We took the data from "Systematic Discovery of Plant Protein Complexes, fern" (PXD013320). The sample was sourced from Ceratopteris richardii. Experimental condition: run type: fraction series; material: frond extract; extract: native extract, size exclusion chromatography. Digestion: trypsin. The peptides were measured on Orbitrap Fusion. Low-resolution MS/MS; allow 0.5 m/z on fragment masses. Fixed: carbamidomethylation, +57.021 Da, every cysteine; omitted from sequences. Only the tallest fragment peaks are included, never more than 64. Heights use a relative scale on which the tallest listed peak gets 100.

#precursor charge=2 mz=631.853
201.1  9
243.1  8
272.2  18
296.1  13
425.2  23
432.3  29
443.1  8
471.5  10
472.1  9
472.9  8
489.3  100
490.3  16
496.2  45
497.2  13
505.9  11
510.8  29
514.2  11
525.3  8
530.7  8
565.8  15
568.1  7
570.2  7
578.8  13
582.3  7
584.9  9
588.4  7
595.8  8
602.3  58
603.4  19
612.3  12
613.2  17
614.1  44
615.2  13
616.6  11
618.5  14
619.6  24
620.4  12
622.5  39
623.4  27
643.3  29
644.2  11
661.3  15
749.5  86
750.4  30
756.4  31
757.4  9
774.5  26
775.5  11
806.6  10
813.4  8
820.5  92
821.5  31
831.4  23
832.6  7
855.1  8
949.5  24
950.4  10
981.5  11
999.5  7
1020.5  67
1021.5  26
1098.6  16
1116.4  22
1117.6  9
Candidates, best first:
  EIAEAFLGSVVK - almost certain, 99%
Monoisotopic mass: 1261.6918 Da | Explained intensity: 71% | Backbone bonds with an ion: 7 of 11 | Organism: Ceratopteris richardii | Residues the ladder does not order: E1-I2, S9-K12
Peak assignments: 243.1 = b2, 296.1 = b3-H2O, 425.2 = b4-H2O, 432.3 = y4, 443.1 = b4, 489.3 = y5, 490.3 = y5+i, 496.2 = b5-H2O, 497.2 = b5-H2O+i, 510.8 = y10(2+), 514.2 = b5, 602.3 = y6, 603.4 = y6+i, 622.5 = precursor-H2O(2+), 643.3 = b6-H2O, 644.2 = b6-H2O+i, 661.3 = b6, 749.5 = y7, 750.4 = y7+i, 756.4 = b7-H2O, 757.4 = b7-H2O+i, 774.5 = b7, 775.5 = b7+i, 813.4 = b8-H2O, 820.5 = y8, 821.5 = y8+i, 831.4 = b8, 832.6 = b8+i, 949.5 = y9, 950.4 = y9+i, 999.5 = b10-H2O, 1020.5 = y10, 1021.5 = y10+i, 1098.6 = b11-H2O